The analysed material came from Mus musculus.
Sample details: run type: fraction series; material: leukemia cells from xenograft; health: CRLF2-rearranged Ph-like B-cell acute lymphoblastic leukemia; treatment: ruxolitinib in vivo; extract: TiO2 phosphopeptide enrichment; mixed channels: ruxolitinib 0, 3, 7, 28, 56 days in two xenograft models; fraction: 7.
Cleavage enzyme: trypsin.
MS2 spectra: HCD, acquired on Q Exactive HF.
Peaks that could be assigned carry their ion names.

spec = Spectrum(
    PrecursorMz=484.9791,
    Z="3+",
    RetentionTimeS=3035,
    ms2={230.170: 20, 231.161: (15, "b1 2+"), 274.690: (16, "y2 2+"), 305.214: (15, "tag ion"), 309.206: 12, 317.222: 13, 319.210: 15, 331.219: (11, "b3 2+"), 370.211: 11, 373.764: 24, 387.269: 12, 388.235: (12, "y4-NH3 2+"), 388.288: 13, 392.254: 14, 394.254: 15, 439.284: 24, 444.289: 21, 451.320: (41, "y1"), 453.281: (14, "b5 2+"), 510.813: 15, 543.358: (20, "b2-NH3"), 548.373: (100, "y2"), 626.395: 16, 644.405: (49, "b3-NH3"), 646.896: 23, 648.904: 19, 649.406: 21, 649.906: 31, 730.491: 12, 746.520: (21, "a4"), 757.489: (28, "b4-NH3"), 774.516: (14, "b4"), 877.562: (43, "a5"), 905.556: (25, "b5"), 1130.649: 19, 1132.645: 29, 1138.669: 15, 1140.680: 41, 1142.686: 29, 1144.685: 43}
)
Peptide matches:
  [TMTpro]-RVTIMPK[TMTpro]	0.99
Calculated monoisotopic mass: 1451.9143 Da | Error: +0.8 ppm | Bond coverage: 5 of 6 | Observed mass: 1451.915 Da | Order taken from the database: V2-T3